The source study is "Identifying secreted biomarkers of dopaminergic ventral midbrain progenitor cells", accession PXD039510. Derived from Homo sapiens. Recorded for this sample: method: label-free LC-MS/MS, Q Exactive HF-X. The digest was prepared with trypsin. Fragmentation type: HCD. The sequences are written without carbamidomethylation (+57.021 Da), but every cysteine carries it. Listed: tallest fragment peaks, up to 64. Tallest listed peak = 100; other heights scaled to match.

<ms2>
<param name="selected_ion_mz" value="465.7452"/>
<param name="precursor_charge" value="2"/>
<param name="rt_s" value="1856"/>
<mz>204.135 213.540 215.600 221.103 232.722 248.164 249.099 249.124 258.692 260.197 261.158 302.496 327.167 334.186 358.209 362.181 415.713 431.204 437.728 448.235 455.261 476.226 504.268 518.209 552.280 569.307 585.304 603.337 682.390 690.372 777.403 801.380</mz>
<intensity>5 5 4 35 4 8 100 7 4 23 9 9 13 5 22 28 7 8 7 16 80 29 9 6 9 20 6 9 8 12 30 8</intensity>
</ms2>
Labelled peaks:
mz,ion
204.135,y2+
261.158,y3+
358.209,y4+
455.261,y5+
569.307,y6+
682.390,y7+
249.099,b2+
362.181,b3+
476.226,b4+
552.280,y6-NH3+
221.103,a2+
334.186,a3+
Possible peptides:
- (-17.03)-QHLNPPGGK [confident]
Formula: C41H63N13O12 | Theoretical neutral mass: 929.4719 Da | Error: +4.2 ppm | Matched intensity: 64% | Bond coverage: 6 of 8 | Protein match: Jupiter microtubule associated homolog 2 (JPT2, Q9H910) | Residues: 82-90 | Species: Homo sapiens
Probably co-isolated: GPSSVEDIK [z=2] - y2+ 260.197, y4+ 504.268, y5+ 603.337, y6+ 690.372, y7+ 777.403